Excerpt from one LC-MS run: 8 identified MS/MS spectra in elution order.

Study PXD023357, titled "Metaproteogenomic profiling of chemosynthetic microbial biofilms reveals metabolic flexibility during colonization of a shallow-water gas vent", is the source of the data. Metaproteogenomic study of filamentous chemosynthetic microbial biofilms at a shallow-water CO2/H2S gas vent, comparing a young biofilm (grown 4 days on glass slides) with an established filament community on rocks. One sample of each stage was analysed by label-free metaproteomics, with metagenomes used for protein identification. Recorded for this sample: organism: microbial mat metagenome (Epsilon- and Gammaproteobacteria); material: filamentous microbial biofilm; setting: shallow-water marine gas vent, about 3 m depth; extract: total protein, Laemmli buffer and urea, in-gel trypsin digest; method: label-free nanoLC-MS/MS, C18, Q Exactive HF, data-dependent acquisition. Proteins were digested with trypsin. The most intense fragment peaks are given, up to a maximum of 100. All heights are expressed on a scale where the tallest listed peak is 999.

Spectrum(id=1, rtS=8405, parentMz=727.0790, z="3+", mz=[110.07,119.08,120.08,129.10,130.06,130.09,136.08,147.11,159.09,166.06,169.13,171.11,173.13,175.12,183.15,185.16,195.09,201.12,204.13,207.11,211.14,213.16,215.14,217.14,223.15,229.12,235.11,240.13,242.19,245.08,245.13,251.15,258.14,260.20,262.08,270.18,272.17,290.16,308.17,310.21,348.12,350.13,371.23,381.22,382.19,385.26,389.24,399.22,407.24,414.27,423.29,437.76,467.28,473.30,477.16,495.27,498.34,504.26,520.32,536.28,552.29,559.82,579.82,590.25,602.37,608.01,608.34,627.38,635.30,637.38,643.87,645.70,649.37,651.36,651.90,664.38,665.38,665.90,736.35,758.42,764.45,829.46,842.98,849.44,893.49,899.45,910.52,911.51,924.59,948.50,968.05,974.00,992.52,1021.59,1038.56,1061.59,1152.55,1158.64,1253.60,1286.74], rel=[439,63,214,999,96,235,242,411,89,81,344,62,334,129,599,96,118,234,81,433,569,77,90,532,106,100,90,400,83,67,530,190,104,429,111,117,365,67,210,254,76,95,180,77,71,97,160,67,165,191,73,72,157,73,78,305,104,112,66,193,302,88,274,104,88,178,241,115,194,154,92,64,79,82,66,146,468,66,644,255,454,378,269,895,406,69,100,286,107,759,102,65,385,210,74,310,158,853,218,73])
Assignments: 147.11 [y1 +K], 260.20 [y2 +L], 389.24 [y3 +E], 504.26 [y4 +D], 635.30 [y5 +M], 736.35 [y6 +T], 849.44 [y7 +L], 948.50 [y8 +V], 1061.59 [y9 +I], 1158.64 [y10 +P], 579.82 [y10 2+], 1286.74 [y11 +K], 643.87 [y11 2+], 842.98 [y15 2+], 911.51 [y16 2+ +H], 608.01 [y16 3+], 968.05 [y17 2+ +I], 645.70 [y17 3+], 245.13 [b2 +LM], 495.27 [b4 +IH], 552.29 [b5 +G], 665.38 [b6 +L], 764.45 [b7 +V], 893.49 [b8 +E], 1021.59 [b9 +K], 559.82 [b10 2+ +P], 665.90 [b12 2+ +IV], 129.10 [y1-H2O], 130.09 [y1-NH3], 242.19 [y2-H2O], 371.23 [y3-H2O], 217.14 [a2], 467.28 [a4], 637.38 [a6], 171.11 [int. GL], 183.15 [int. PI-CO], 185.16 [int. LV-CO], 195.09 [int. HG], 201.12 [int. VE-CO], 211.14 [int. PI], 213.16 [int. LV], 215.14 [int. LT], 223.15 [int. IH-CO], 229.12 [int. VE], 240.13 [int. EK-H2O], 245.08 [int. DE], 251.15 [int. IH], 258.14 [int. EK], 270.18 [int. GLV], 308.17 [int. IHG], 310.21 [int. PIV], 348.12 [int. TMD], 382.19 [int. MIH], 399.22 [int. GLVE], 407.24 [int. HGLV], 423.29 [int. PIVL], 477.16 [int. TMDE], 110.07 [imm(H)], 608.34 [y16 3+ M+1]
Candidate peptides:
* LMIHGLVEKPIVLTMDELK: 0.99
Chemical formula: C99H171N23O27S2
Monoisotopic mass: 2178.2156 Da
Mass error: -0.2 ppm
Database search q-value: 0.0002
Measured neutral mass: 2178.215 Da

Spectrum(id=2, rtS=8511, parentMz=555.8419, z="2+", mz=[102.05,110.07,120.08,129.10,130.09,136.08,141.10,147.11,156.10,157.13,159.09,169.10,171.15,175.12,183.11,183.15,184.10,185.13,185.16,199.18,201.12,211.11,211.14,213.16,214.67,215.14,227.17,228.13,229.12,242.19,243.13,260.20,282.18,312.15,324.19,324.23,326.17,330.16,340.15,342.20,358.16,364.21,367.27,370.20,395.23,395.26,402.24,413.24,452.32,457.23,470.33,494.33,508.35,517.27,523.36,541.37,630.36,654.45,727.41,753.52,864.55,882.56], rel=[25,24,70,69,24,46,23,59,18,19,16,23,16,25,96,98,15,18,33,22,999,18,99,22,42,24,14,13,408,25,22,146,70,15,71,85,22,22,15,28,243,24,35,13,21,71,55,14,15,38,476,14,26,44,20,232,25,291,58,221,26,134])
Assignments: 147.11 [y1 +K], 260.20 [y2 +L], 470.33 [y4 +PI], 541.37 [y5 +A], 654.45 [y6 +L], 753.52 [y7 +V], 882.56 [y8 +E], 229.12 [b2 +DL], 358.16 [b3 +E], 457.23 [b4 +V], 129.10 [y1-H2O], 130.09 [y1-NH3], 242.19 [y2-H2O], 452.32 [y4-H2O], 864.55 [y8-H2O], 211.11 [b2-H2O], 340.15 [b3-H2O], 201.12 [a2], 330.16 [a3], 141.10 [int. AP-CO], 157.13 [int. LA-CO], 169.10 [int. AP], 183.15 [int. PI-CO], 185.13 [int. LA], 185.16 [int. VL-CO], 199.18 [int. IL-CO], 211.14 [int. PI], 213.16 [int. VL], 215.14 [int. LE-CO], 227.17 [int. IL], 243.13 [int. LE], 282.18 [int. LAP], 324.19 [int. LEV-H2O], 324.23 [int. PIL], 342.20 [int. LEV], 395.26 [int. LAPI], 413.24 [int. EVLA], 102.05 [imm(E)]
Candidate peptides:
* DLEVLAPILK: 0.99
Chemical formula: C52H91N11O15
Monoisotopic mass: 1109.6696 Da
Mass error: -0.3 ppm
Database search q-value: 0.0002
Measured neutral mass: 1109.669 Da

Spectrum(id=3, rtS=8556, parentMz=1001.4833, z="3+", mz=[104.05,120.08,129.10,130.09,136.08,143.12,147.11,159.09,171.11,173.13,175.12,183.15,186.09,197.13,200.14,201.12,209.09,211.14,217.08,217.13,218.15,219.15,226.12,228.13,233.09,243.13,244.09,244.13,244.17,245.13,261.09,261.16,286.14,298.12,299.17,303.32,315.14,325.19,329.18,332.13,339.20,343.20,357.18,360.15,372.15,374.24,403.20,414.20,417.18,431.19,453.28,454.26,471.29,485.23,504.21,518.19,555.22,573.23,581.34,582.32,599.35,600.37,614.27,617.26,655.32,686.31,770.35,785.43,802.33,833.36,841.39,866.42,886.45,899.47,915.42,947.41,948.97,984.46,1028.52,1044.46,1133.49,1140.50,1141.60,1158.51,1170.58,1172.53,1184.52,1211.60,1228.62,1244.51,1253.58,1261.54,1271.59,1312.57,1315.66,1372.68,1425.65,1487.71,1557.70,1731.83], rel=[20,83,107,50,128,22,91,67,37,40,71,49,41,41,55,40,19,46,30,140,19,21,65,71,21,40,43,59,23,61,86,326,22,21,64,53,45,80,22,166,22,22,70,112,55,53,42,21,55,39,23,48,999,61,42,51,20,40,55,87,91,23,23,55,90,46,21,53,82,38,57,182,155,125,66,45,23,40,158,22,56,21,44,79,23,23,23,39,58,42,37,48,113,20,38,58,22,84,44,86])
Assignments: 147.11 [y1 +K], 261.16 [y2 +N], 374.24 [y3 +I], 471.29 [y4 +P], 599.35 [y5 +Q], 785.43 [y6 +W], 899.47 [y7 +N], 1028.52 [y8 +E], 1141.60 [y9 +I], 1228.62 [y10 +S], 1315.66 [y11 +S], 1372.68 [y12 +G], 1487.71 [y13 +D], 1731.83 [y15 +PF], 866.42 [y15 2+], 261.09 [b2 +ME], 332.13 [b3 +A], 431.19 [b4 +V], 617.26 [b6 +DA], 802.33 [b8 +GQ], 915.42 [b9 +I], 1044.46 [b10 +E], 1158.51 [b12 +GG], 1271.59 [b13 +L], 129.10 [y1-H2O], 130.09 [y1-NH3], 244.13 [y2-NH3], 453.28 [y4-H2O], 454.26 [y4-NH3], 582.32 [y5-NH3], 1211.60 [y10-NH3], 1140.50 [b12-H2O], 1253.58 [b13-H2O], 233.09 [a2], 403.20 [a4], 143.12 [int. AV-CO], 171.11 [int. AV], 173.13 [int. SI-CO], 183.15 [int. LP-CO], 186.09 [int. GQ], 200.14 [int. IN-CO], 201.12 [int. SI], 211.14 [int. LP], 217.13 [int. PF-CO], 226.12 [int. QP], 228.13 [int. IN], 243.13 [int. IE], 244.09 [int. EN], 245.13 [int. PF], 286.14 [int. AVD], 299.17 [int. GQI], 315.14 [int. WQ], 325.19 [int. PIN], 339.20 [int. QPI], 357.18 [int. IEN], 360.15 [int. PFD], 372.15 [int. DAGQ], 417.18 [int. PFDG], 504.21 [int. PFDGS], 104.05 [imm(M)], 120.08 [imm(F)], 159.09 [imm(W)]
Candidate peptides:
* MEAVDAGQIEGGLPFDGSSIENWQPINK: 0.99
Chemical formula: C131H200N34O45S
Monoisotopic mass: 3001.4128 Da
Mass error: +5.1 ppm
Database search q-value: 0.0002
Measured neutral mass: 3001.428 Da

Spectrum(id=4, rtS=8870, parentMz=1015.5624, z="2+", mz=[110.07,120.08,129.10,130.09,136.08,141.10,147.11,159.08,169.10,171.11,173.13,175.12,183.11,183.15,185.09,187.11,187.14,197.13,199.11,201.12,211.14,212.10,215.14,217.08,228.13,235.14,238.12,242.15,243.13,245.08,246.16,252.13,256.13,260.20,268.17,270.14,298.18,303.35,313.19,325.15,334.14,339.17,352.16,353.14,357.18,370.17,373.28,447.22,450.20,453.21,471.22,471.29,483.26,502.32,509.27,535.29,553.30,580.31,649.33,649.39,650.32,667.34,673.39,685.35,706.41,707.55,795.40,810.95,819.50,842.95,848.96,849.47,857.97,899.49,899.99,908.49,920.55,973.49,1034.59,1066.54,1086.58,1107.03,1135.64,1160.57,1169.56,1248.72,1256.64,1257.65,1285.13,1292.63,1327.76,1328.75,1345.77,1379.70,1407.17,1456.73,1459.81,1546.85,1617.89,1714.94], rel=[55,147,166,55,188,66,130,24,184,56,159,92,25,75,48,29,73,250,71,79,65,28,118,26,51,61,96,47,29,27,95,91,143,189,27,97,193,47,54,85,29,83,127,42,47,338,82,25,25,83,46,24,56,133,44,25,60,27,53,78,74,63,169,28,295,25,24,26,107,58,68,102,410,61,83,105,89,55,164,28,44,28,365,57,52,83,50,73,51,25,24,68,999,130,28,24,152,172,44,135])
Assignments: 147.11 [y1 +K], 260.20 [y2 +L], 373.28 [y3 +I], 502.32 [y4 +E], 649.39 [y5 +F], 706.41 [y6 +G], 819.50 [y7 +I], 920.55 [y8 +T], 1034.59 [y9 +N], 1135.64 [y10 +T], 1248.72 [y11 +I], 1345.77 [y12 +P], 673.39 [y12 2+], 1459.81 [y13 +N], 1546.85 [y14 +S], 1617.89 [y15 +A], 1714.94 [y16 +P], 857.97 [y16 2+], 908.49 [y17 2+ +T], 215.14 [b2 +IT], 685.35 [b7], 129.10 [y1-H2O], 130.09 [y1-NH3], 1327.76 [y12-H2O], 1328.75 [y12-NH3], 848.96 [y16-H2O 2+], 899.49 [y17-H2O 2+], 197.13 [b2-H2O], 298.18 [b3-H2O], 553.30 [b6-H2O], 667.34 [b7-H2O], 187.14 [a2], 141.10 [int. PA-CO], 159.08 [int. AS], 169.10 [int. PA], 171.11 [int. IG], 183.15 [int. PI-CO], 199.11 [int. TP], 211.14 [int. PI], 212.10 [int. NP], 238.12 [int. PAS-H2O], 243.13 [int. EI], 252.13 [int. TPA-H2O], 256.13 [int. PAS], 270.14 [int. TPA], 334.14 [int. GFE], 357.18 [int. TPAS], 370.17 [int. PASN], 447.22 [int. IGFE], 580.31 [int. PASNPI], 120.08 [imm(F)], 849.47 [y16-H2O 2+ M+1], 899.99 [y17-H2O 2+ M+1]
Candidate peptides:
* ITTPASNPITNTIGFEILK: 0.99
Chemical formula: C92H152N22O29
Monoisotopic mass: 2029.1096 Da
Mass error: +0.3 ppm
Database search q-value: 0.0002
Measured neutral mass: 2029.110 Da

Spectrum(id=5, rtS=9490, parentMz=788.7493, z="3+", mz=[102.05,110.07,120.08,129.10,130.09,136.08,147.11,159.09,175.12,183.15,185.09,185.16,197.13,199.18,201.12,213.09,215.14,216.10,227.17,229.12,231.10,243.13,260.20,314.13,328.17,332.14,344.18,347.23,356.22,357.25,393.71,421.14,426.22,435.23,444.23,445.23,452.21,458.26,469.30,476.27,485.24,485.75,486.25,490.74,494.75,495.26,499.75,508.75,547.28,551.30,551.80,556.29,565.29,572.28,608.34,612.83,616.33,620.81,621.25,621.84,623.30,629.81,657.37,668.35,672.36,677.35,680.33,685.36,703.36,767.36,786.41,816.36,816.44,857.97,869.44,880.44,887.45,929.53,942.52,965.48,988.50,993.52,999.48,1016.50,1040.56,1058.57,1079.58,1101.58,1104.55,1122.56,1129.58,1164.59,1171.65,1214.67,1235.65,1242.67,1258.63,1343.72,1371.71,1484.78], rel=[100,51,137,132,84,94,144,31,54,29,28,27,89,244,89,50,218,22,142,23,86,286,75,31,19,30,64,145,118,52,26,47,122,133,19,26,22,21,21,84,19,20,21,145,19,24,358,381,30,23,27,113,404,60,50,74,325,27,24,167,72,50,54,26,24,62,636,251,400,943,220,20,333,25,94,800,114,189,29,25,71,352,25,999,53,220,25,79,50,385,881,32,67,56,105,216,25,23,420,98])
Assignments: 147.11 [y1 +K], 260.20 [y2 +L], 347.23 [y3 +S], 476.27 [y4 +E], 623.30 [y5 +M[Oxidation]], 680.33 [y6 +G], 767.36 [y7 +S], 880.44 [y8 +I], 993.52 [y9 +I], 1122.56 [y10 +E], 1235.65 [y11 +I], 485.24 [b4], 572.28 [b5 +S], 685.36 [b6 +I], 786.41 [b7 +T], 393.71 [b7 2+], 887.45 [b8 +T], 444.23 [b8 2+], 1016.50 [b9 +E], 508.75 [b9 2+], 1129.58 [b10 +L], 565.29 [b10 2+], 1242.67 [b11 +I], 621.84 [b11 2+], 1371.71 [b12 +E], 129.10 [y1-H2O], 130.09 [y1-NH3], 458.26 [y4-H2O], 616.33 [y6-CH4SO], 703.36 [y7-CH4SO], 816.44 [y8-CH4SO], 929.53 [y9-CH4SO], 1058.57 [y10-CH4SO], 1104.55 [y10-H2O], 1171.65 [y11-CH4SO], 869.44 [b8-H2O], 435.23 [b8-H2O 2+], 499.75 [b9-H2O 2+], 556.29 [b10-H2O 2+], 612.83 [b11-H2O 2+], 677.35 [b12-H2O 2+], 657.37 [a6], 988.50 [a9], 1101.58 [a10], 1214.67 [a11], 197.13 [int. IT-H2O], 199.18 [int. LI-CO], 201.12 [int. SI], 213.09 [int. TE-H2O], 215.14 [int. IT], 227.17 [int. LI], 231.10 [int. TE], 243.13 [int. EL], 314.13 [int. TTE-H2O], 332.14 [int. TTE], 344.18 [int. TEL], 356.22 [int. ELI], 421.14 [int. SGM[Oxidation]E], 445.23 [int. ITTE], 469.30 [int. LIEI], 102.05 [imm(E)]
Candidate peptides:
* ARQESITTELIEIISGM[Oxidation]ESLK: 0.99
Chemical formula: C100H174N26O37S
Monoisotopic mass: 2363.2254 Da
Mass error: +0.3 ppm
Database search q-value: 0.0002
Measured neutral mass: 2363.226 Da

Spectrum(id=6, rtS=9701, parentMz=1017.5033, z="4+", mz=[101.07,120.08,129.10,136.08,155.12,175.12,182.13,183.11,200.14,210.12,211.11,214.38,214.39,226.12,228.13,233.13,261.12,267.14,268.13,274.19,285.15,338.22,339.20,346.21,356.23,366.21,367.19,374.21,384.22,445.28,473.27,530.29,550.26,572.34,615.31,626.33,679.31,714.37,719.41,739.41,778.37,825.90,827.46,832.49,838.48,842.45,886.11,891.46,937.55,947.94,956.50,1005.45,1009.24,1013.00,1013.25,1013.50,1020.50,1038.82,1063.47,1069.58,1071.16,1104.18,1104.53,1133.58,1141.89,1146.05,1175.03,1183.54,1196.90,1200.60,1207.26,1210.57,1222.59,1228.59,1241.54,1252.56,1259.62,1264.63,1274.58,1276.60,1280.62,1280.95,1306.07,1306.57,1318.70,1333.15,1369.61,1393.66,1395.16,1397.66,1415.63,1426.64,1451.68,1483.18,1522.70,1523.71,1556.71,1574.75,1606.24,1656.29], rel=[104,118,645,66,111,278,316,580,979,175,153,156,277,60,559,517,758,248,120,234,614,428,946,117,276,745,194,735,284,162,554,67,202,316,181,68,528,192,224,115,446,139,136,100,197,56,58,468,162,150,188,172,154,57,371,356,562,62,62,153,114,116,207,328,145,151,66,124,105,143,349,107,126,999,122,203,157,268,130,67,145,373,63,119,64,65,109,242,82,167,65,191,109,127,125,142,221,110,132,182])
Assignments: 175.12 [y1 +R], 274.19 [y2 +V], 550.26 [y4 +M[Oxidation]E], 679.31 [y5 +E], 778.37 [y6 +V], 891.46 [y7 +L], 1020.50 [y8 +E], 1133.58 [y9 +L], 1264.63 [y10 +M], 1393.66 [y11 +E], 1522.70 [y12 +E], 825.90 [y13 2+ +K], 947.94 [y15 2+ +ED], 1005.45 [y16 2+ +D], 1183.54 [y19 2+ +QLD], 1369.61 [y22 2+ +KED], 1426.64 [y23 2+ +N], 1483.18 [y24 2+ +L], 1556.71 [y25 2+ +F], 1606.24 [y26 2+ +V], 1071.16 [y26 3+], 1104.18 [y27 3+ +V], 1141.89 [y28 3+ +I], 1228.59 [y30 3+ +PY], 1280.62 [y32 3+ +GV], 228.13 [b2 +QV], 285.15 [b3 +G], 384.22 [b4 +V], 615.31 [y5-CH4SO], 714.37 [y6-CH4SO], 827.46 [y7-CH4SO], 956.50 [y8-CH4SO], 1069.58 [y9-CH4SO], 1175.03 [y19-NH3 2+], 210.12 [b2-H2O], 211.11 [b2-NH3], 267.14 [b3-H2O], 268.13 [b3-NH3], 366.21 [b4-H2O], 367.19 [b4-NH3], 626.33 [b6-H2O], 739.41 [b7-H2O], 838.48 [b8-H2O], 937.55 [b9-H2O], 842.45 [b15-H2O 2+], 101.07 [a1], 200.14 [a2], 356.23 [a4], 1013.00 [precursor-H2O 4+], 1013.25 [precursor-NH3 4+], 233.13 [int. PY-CO], 261.12 [int. PY], 346.21 [int. VVF], 374.21 [int. PYI], 473.27 [int. VPYI], 572.34 [int. PYIVV], 719.41 [int. PYIVVF], 120.08 [imm(F)], 136.08 [imm(Y)], 1013.50 [precursor-NH3 4+ M+1], 1280.95 [y32 3+ M+1], 1523.71 [y12 M+1]
Candidate peptides:
* QVGVPYIVVFLNKEDQLDDEDKEEMLELVEM[Oxidation]EVR: 0.99
Chemical formula: C178H284N42O62S2
Monoisotopic mass: 4065.9803 Da
Mass error: +0.9 ppm
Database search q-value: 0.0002
Measured neutral mass: 4065.984 Da

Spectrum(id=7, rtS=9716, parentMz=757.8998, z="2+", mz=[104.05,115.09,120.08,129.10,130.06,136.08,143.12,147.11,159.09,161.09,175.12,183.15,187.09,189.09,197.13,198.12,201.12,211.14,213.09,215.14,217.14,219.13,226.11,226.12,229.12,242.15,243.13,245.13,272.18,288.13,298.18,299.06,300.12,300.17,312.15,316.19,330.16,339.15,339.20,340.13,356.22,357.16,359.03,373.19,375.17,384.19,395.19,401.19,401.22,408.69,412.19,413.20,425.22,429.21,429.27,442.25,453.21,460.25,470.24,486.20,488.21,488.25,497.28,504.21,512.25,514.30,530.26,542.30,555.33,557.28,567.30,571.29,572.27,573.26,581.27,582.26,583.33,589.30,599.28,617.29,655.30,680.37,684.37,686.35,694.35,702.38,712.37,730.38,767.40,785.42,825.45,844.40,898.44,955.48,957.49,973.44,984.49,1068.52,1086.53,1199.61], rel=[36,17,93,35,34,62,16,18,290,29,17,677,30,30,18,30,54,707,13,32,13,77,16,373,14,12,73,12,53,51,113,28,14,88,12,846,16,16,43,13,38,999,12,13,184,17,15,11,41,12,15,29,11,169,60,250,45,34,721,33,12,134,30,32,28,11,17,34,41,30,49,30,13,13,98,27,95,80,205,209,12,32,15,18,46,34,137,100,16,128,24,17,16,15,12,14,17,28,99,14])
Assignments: 219.13 [y2 +LS], 316.19 [y3 +P], 429.27 [y4 +I], 785.42 [y7 +PQM], 189.09 [b2 +ST], 375.17 [b3 +W], 488.25 [b4 +L], 617.29 [b5 +E], 730.38 [b6 +I], 955.48 [b8 +PQ], 1086.53 [b9 +M], 1199.61 [b10 +I], 201.12 [y2-H2O], 298.18 [y3-H2O], 542.30 [y5-H2O], 767.40 [y7-H2O], 357.16 [b3-H2O], 470.24 [b4-H2O], 599.28 [b5-H2O], 712.37 [b6-H2O], 1068.52 [b9-H2O], 161.09 [a2], 460.25 [a4], 589.30 [a5], 702.38 [a6], 183.15 [int. IP-CO], 198.12 [int. PQ-CO], 211.14 [int. IP], 215.14 [int. LE-CO], 217.14 [int. MI-CO], 226.12 [int. PQ], 243.13 [int. LE], 245.13 [int. MI], 272.18 [int. WL-CO], 288.13 [int. TW], 300.17 [int. WL], 339.20 [int. IPQ], 356.22 [int. LEI], 373.19 [int. QMI], 401.22 [int. TWL], 429.21 [int. WLE], 530.26 [int. TWLE], 567.30 [int. PQMIP], 680.37 [int. PQMIPL], 104.05 [imm(M)], 159.09 [imm(W)]
Candidate peptides:
* STWLEIPQMIPLS: 0.99
Chemical formula: C70H111N15O20S
Monoisotopic mass: 1513.7851 Da
Mass error: -0.0 ppm
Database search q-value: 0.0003
Measured neutral mass: 1513.785 Da

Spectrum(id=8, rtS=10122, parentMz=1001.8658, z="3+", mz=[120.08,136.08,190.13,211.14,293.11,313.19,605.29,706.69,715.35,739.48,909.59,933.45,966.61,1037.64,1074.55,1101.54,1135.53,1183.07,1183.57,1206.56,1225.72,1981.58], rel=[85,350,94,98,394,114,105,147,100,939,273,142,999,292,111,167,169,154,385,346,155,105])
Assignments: 739.48 [y7], 909.59 [y9 +GI], 966.61 [y10 +G], 1037.64 [y11 +A], 1225.72 [y13 +ST], 293.11 [b2 +YE], 605.29 [b5 +LQA], 1074.55 [b10], 211.14 [int. LP], 313.19 [int. LQA], 136.08 [imm(Y)]
Candidate peptides:
* YELQAIAGDLPLMYEASTAGGIPIIGALR: 0.90
Chemical formula: C136H219N33O41S
Monoisotopic mass: 3002.5787 Da
Mass error: -1.0 ppm
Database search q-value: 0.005
Measured neutral mass: 3002.576 Da